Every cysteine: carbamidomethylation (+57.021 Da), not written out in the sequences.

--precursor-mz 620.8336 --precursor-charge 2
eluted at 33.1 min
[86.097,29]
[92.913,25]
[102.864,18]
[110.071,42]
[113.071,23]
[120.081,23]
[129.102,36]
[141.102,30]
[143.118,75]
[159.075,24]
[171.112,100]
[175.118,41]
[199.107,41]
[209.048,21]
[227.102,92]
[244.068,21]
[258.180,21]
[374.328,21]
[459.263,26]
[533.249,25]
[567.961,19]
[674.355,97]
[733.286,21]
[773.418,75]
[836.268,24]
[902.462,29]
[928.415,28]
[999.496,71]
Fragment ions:
  86.097 imm. L/I
  143.118 a2
  171.112 b2
  175.118 y1
  199.107 int. PE-CO
  227.102 int. PE
  459.263 y5
  674.355 y7
  773.418 y8
  902.462 y9
Best hit: GIAPEVSQGAGVR (prob. 0.99)
Modified residues: none
Chemical formula: C52H89N17O18
Theoretical neutral mass: 1239.6571 Da
Mass error: -3.6 ppm
Bond coverage: 6 of 12
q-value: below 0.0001
Precursor neutral mass: 1239.653 Da
Order not shown by the fragments: G1-I2, A3-P4, S7-Q8, G9-V12

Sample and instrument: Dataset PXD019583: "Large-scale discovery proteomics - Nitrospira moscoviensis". The origin of the sample is Nitrospira moscoviensis. Digest: trypsin. Instrument = Q Exactive.